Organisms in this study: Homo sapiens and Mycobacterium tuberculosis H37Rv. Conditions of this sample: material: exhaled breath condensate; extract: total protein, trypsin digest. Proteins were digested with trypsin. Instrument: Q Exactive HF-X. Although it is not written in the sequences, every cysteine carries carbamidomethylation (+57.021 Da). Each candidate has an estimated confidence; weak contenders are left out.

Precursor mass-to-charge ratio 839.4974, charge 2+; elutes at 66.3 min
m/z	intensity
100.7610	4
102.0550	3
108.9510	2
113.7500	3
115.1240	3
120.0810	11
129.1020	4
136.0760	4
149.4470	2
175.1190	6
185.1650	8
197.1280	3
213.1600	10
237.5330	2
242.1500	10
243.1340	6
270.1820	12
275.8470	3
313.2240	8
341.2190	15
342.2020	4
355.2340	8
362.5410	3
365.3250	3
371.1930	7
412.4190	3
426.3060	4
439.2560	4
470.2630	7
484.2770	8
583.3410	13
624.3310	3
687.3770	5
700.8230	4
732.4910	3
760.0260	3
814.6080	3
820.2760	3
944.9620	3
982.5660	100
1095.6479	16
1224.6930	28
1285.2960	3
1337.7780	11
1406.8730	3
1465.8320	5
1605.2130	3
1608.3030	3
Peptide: VLGAIEIPVVAQELAR
Posterior probability: 0.99
PTMs: none
Monoisotopic mass: 1676.9825 Da
Explained intensity: 74%
Source protein: 6,7-dimethyl-8-ribityllumazine synthase (ribH, P9WHE9)
Measured neutral mass: 1676.980 Da
Order not fixed by the main ion series: V1-L2, P8-V10, A11-A15
Marked peaks: y1 +R = 175.1190; y6 = 687.3770; y9 +PVV = 982.5660; y10 +I = 1095.6479; y11 +E = 1224.6930; y12 +I = 1337.7780; y14 +GA = 1465.8320; b2 +VL = 213.1600; b3 +G = 270.1820; b4 +A = 341.2190; b6 +IE = 583.3410; a2 = 185.1650; a4 = 313.2240; int PV = 197.1280; int LGA = 242.1500; int IE = 243.1340; int LGAI = 355.2340; int QEL = 371.1930; int EIPV = 439.2560; int PVVAQE = 624.3310; imm E = 102.0550